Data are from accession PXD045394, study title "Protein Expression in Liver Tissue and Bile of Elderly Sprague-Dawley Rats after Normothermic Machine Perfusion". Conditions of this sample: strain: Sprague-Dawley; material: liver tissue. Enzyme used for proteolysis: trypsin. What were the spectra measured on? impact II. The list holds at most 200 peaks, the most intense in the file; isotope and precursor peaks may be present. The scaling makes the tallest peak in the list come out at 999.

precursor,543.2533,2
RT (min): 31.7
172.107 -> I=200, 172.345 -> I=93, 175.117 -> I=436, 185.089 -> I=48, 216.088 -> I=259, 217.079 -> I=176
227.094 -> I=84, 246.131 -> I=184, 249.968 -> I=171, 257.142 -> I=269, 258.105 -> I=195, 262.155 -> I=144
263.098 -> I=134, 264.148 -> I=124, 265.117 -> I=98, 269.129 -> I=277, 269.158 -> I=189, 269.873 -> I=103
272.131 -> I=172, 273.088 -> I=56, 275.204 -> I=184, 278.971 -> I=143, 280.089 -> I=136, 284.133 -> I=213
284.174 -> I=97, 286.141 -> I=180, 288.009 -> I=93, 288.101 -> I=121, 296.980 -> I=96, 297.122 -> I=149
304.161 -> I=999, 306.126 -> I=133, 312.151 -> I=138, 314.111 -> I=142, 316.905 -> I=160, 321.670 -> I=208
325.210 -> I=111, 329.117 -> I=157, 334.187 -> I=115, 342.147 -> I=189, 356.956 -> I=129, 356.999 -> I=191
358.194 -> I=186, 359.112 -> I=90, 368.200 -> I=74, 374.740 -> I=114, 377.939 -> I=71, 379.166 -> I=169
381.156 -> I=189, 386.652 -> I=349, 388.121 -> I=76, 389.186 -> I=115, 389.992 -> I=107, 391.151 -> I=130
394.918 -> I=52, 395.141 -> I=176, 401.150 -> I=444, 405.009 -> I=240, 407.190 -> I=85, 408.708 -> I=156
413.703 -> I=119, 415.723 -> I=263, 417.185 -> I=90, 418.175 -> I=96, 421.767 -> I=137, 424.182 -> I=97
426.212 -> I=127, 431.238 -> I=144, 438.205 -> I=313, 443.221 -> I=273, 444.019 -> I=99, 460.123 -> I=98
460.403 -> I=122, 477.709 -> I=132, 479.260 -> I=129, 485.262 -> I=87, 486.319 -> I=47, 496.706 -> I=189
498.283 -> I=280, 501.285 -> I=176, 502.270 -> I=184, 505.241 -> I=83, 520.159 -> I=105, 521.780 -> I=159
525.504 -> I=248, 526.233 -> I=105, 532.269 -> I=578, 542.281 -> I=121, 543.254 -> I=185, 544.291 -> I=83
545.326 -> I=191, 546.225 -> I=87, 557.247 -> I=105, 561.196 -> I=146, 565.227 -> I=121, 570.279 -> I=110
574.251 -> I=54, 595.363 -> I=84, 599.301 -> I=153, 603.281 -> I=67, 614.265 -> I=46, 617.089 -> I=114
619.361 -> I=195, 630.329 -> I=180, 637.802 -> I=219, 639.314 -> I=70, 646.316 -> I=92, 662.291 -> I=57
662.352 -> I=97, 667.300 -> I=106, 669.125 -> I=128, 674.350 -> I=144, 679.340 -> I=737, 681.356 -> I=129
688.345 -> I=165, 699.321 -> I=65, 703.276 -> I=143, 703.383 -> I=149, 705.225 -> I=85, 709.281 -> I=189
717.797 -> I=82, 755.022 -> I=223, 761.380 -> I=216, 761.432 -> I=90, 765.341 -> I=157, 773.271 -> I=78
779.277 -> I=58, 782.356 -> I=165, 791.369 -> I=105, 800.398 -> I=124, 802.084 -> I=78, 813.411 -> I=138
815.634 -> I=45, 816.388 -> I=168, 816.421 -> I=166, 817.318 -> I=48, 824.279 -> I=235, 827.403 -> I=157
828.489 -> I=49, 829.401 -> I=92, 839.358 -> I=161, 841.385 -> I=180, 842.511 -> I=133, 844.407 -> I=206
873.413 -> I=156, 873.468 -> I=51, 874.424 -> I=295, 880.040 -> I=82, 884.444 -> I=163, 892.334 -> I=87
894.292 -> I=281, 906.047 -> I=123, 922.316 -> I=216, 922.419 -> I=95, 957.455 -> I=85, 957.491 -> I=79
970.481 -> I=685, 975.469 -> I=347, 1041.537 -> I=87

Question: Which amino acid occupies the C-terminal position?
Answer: That is arginine (R).

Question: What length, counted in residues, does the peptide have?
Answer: The peptide is 9 residues long.

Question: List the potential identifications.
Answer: DPGHFLDER
Reliability: 99%

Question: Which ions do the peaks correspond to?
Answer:
  304.161 y2
  679.340 y5
  970.481 y8
  532.269 y4
  175.117 y1
  543.254 precursor^2
  816.388 y6
  782.356 b7
  408.708 y6^2
  873.413 y7
  185.089 a2

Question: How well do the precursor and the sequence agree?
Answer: Theory gives m/z 543.2542; the error is then -1.6 ppm.